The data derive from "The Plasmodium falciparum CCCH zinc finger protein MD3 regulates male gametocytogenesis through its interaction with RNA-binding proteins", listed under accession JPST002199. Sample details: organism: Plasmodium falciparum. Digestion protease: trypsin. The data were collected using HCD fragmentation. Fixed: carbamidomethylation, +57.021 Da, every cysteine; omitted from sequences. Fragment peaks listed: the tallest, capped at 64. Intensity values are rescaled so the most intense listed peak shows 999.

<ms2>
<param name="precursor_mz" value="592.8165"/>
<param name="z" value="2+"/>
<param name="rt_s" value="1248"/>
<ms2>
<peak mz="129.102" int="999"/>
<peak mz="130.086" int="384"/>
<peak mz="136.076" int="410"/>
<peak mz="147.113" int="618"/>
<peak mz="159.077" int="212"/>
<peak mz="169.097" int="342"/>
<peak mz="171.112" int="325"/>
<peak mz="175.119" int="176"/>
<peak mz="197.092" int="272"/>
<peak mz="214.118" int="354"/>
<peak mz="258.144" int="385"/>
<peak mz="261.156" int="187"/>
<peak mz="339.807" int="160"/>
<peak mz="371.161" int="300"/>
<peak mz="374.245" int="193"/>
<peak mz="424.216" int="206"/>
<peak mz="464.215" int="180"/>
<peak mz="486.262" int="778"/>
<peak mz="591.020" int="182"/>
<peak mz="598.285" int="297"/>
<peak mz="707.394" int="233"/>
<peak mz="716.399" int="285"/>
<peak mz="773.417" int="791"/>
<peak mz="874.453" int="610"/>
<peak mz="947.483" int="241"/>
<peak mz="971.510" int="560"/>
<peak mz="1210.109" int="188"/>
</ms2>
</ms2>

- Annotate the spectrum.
  y1 +K: 147.11
y3 +VQ: 374.25
y6 +DIN: 716.40
y7 +G: 773.42
y8 +T: 874.45
y9 +P: 971.51
y9++: 486.26
b2 +VN: 214.12
y1-H2O: 129.10
y1-NH3: 130.09
y2-NH3: 258.14
b2-NH3: 197.09
internal TG: 159.08
internal PTGDIN: 598.29

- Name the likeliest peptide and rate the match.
  VNPTGDINVQK
Confidence: 99%